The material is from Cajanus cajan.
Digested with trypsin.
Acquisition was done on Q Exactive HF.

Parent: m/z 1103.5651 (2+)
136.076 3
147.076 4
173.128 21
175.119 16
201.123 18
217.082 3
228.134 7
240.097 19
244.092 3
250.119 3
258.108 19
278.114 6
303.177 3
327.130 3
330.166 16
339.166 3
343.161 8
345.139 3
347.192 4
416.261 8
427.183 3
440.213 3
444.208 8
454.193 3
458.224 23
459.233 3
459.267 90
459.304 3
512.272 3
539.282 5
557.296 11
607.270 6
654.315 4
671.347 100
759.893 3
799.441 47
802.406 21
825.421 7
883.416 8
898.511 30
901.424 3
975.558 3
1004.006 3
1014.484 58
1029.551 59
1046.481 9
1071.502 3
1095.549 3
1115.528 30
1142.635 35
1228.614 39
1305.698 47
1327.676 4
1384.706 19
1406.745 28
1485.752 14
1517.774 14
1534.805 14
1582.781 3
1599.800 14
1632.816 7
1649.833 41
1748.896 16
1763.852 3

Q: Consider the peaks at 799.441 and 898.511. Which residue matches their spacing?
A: A residue mass of 99.068, that of valine (V), matches the observed gap of 99.070.

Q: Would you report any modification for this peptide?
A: No, none.

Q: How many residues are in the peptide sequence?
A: Peptide length = 19 residues.

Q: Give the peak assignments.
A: 671.347 (y6), 459.267 (y4), 1029.551 (y9), 1305.698 (y11), 799.441 (y7), 1649.833 (y14), 1142.635 (y10), 898.511 (y8), 1406.745 (y12), 458.224 (b4), 173.128 (a2), 240.097 (internal-EQ-H2O), 258.108 (internal-EQ), 201.123 (b2), 175.119 (y1), 1748.896 (y15), 330.166 (b3), 1534.805 (y13), 1517.774 (b13-H2O), 557.296 (b5), 1046.481 (b9-H2O), 444.208 (internal-VDQT), 343.161 (internal-QVD), 883.416 (b8-H2O), 228.134 (internal-QV), 825.421 (y14++), 1632.816 (b14), 539.282 (b5-H2O), 654.315 (b6-H2O), 303.177 (y2), 136.076 (imm(Y)), 244.092 (internal-DQ), 345.139 (internal-DQT), 440.213 (b4-H2O), 327.130 (internal-DQT-H2O), 901.424 (b8)

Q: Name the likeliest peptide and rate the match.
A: SLEQVDQTYIMVKPDGVQR 99%

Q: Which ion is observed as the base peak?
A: m/z 671.347 is labelled y6, which refers to the last 6 residues (PDGVQR), charge 1+.